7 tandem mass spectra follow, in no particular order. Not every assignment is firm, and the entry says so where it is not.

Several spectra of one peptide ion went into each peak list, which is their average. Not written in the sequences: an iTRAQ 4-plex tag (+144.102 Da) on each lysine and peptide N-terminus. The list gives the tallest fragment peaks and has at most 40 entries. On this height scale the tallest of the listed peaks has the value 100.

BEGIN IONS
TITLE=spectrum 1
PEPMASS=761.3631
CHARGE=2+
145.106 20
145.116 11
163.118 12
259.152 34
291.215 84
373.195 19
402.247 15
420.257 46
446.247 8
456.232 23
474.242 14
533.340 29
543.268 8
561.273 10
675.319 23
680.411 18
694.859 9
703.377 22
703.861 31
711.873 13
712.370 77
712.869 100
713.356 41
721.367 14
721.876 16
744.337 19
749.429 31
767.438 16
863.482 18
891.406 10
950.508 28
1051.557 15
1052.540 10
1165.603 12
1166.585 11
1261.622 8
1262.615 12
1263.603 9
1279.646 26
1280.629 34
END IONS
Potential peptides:
#1 NNTSNS[+79.9663]FLEK | near certain, 99%
Assigned peaks: 712.869 prec-H3PO4++ isotope, 291.215 y1, 712.370 prec-H3PO4++, 420.257 y2, 259.152 b1, 749.429 y5-H3PO4, 533.340 y3, 950.508 y7-H3PO4, 675.319 b5, 456.232 b3-H2O, 145.106 cleaved tag, 373.195 b2, 744.337 b6-H3PO4, 680.411 y4, 402.247 y2-H2O, 1051.557 y8-H3PO4, 474.242 b3, 1165.603 y9-H3PO4, 561.273 b4, 891.406 b7-H3PO4, 446.247 a3, 543.268 b4-H2O

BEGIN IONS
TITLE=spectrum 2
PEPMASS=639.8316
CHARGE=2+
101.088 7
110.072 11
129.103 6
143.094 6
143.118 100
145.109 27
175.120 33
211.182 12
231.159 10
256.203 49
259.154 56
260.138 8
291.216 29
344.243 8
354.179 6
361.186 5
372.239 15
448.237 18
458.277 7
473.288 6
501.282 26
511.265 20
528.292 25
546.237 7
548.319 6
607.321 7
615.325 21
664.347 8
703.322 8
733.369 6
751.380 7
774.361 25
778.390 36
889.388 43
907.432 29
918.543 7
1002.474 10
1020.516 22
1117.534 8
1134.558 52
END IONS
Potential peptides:
#1 NIEYSPGAQR | near certain, 99%
Assigned peaks: 259.154 b1, 778.390 y7, 175.120 y1, 907.432 y8, 145.109 cleaved tag, 501.282 b3, 528.292 y5, 1020.516 y9, 615.325 y6, 511.265 y5-NH3, 372.239 b2, 231.159 a1, 664.347 b4, 344.243 a2, 751.380 b5, 354.179 int. PGAQ, 473.288 a3, 733.369 b5-H2O

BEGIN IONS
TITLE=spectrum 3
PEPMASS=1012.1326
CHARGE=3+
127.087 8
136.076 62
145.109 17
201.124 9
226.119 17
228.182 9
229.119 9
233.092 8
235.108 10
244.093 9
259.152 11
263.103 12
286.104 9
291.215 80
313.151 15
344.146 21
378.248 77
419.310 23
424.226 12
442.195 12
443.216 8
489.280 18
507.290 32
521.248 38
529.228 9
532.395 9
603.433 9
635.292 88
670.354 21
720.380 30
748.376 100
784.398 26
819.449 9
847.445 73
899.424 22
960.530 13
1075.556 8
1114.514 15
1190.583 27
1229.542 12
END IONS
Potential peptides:
#1 NFDNIVLDDFYSAFDSQDNYESK | near certain, 99%
Assigned peaks: 748.376 b5, 635.292 b4, 291.215 y1, 378.248 y2, 847.445 b6, 136.076 imm(Y), 521.248 b3, 507.290 y3, 720.380 a5, 1190.583 b9, 784.398 y5, 899.424 y6, 344.146 int. LDD, 670.354 y4, 489.280 y3-H2O, 145.109 cleaved tag, 1114.514 y8, 960.530 b7, 1229.542 y9, 263.103 int. FD, 259.152 b1, 235.108 int. FD-CO, 244.093 int. QD, 229.119 int. LD, 819.449 a6, 201.124 int. LD-CO, 443.216 int. VLDD, 1075.556 b8

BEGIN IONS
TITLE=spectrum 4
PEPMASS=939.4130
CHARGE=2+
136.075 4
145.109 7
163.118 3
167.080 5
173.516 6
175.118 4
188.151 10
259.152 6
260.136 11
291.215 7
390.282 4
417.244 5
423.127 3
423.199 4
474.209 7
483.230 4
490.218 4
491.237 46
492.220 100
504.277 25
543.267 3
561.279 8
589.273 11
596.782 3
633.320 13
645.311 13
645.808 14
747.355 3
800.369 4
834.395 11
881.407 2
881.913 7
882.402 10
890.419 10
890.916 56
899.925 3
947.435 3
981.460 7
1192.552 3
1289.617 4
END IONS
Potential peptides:
#1 NYS[+79.9663]PPNFSNESIER | likely, 80%
#2 NY[+79.9663]SPPNFSNESIER | long shot, 20%
The peaks do not settle the modification site.
Assigned peaks for the leading candidate: 491.237 y8++, 504.277 y4, 645.808 y11++ isotope, 633.320 y5, 645.311 y11++, 834.395 y7, 890.419 prec-H3PO4++, 145.109 cleaved tag, 981.460 y8, 259.152 b1, 417.244 y3, 175.118 y1, 1289.617 y11, 136.075 imm(Y), 747.355 y6, 1192.552 y10, 596.782 y10++

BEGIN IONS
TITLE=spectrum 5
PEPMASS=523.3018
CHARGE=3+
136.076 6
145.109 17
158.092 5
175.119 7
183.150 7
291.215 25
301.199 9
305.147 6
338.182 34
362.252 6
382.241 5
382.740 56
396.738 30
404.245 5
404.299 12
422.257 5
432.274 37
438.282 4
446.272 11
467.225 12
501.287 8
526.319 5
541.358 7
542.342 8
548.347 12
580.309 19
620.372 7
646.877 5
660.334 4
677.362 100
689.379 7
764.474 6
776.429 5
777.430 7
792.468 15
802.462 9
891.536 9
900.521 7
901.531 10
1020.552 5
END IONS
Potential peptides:
#1 MKPFVPLEYR | near certain, 99%
Assigned peaks: 677.362 y5, 338.182 y2, 396.738 b4++, 580.309 y4, 145.109 cleaved tag, 792.468 b4, 548.347 b2, 467.225 y3, 446.272 b5++, 891.536 b5, 175.119 y1, 136.076 imm(Y), 764.474 a4, 776.429 y6, 1020.552 y8, 158.092 y1-NH3, 646.877 y9++, 660.334 y5-NH3

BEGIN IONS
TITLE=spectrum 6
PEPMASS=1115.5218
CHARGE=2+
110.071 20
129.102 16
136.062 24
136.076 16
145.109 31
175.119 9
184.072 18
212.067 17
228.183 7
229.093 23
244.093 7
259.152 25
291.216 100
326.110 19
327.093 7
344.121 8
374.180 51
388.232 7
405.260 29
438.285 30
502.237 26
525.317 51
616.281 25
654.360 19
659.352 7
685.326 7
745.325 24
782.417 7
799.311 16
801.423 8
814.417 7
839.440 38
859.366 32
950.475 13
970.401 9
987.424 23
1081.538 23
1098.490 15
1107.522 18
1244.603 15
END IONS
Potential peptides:
#1 NDQNQNQYNQGQESFK | near certain, 99%
Assigned peaks: 291.216 y1, 374.180 b2, 525.317 y3, 839.440 y6, 145.109 cleaved tag, 438.285 y2, 502.237 b3, 616.281 b4, 259.152 b1, 1081.538 y8, 654.360 y4, 136.076 imm(Y), 1244.603 y9, 950.475 y7-NH3, 782.417 y5, 244.093 int. DQ

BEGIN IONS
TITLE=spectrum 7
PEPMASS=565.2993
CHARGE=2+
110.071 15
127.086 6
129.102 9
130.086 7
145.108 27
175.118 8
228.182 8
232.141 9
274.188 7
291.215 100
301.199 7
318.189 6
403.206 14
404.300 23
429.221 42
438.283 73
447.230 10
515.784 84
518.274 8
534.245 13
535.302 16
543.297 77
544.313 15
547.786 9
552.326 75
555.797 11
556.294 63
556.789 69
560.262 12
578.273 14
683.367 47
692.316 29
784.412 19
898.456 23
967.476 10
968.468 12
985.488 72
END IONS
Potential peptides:
#1 SNTMNFK | near certain, 99%
Assigned peaks: 291.215 y1, 552.326 y3, 438.283 y2, 556.789 prec-NH3++, 556.294 prec-H2O++, 683.367 y4, 429.221 b3-H2O, 692.316 b5, 145.108 cleaved tag, 898.456 y6, 784.412 y5, 535.302 y3-NH3, 578.273 b4, 560.262 b4-H2O, 447.230 b3, 232.141 b1, 274.188 y1-NH3, 318.189 a2

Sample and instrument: Sampled organism(s): Plasmodium falciparum. Ions fragmented via HCD.